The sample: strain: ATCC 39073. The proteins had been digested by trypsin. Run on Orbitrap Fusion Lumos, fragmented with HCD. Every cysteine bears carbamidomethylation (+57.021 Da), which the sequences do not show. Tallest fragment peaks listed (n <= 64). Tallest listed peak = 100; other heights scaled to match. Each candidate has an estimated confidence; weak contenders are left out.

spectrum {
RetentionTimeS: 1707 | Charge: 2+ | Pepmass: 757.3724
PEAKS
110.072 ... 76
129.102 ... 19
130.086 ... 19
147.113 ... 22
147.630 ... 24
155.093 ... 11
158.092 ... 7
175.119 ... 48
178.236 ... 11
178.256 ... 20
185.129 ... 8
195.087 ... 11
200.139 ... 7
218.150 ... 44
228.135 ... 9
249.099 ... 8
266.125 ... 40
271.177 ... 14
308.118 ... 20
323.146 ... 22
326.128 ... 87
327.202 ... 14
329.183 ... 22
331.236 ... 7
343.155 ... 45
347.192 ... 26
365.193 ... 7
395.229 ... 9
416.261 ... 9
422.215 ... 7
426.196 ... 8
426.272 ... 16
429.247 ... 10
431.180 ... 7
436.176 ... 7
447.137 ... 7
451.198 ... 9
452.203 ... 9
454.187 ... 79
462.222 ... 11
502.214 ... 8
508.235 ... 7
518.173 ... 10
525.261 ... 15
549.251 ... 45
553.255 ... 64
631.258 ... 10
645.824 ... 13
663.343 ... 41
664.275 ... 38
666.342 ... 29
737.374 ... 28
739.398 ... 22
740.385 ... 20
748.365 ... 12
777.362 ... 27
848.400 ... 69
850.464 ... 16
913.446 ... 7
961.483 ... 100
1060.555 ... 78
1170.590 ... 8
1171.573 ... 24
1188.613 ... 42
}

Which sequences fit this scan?
MGHQVIAIDSDEAK
ID confidence: confident, 99%

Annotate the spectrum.
Imm-H	110.072
y1-H2O	129.102
y1-NH3	130.086
y1	147.113
internal IA	185.129
internal GH	195.087
y2-H2O	200.139
y2	218.150
internal QV	228.135
internal HQ	266.125
b3-H2O	308.118
internal GHQ	323.146
b3	326.128
y3-H2O	329.183
y3	347.192
internal HQV	365.193
internal GHQV	422.215
internal IDSD	431.180
b4-H2O	436.176
internal DSDE	447.137
b4	454.187
y4	462.222
a5	525.261
y5	549.251
b5	553.255
y12^2	663.343
y6	664.275
b6	666.342
b7	737.374
prec-H2O^2	748.365
y7	777.362
y8	848.400
b8	850.464
y9	961.483
y10	1060.555
y11-H2O	1170.590
y11-NH3	1171.573
y11	1188.613

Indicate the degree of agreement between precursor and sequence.
Since the calculated m/z is 757.3694, the error works out to +4.0 ppm.

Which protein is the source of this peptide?
TrkA (Moth_1754, Q2RHN4), residues 31 to 44 (not unique: other genes encoding it, 1).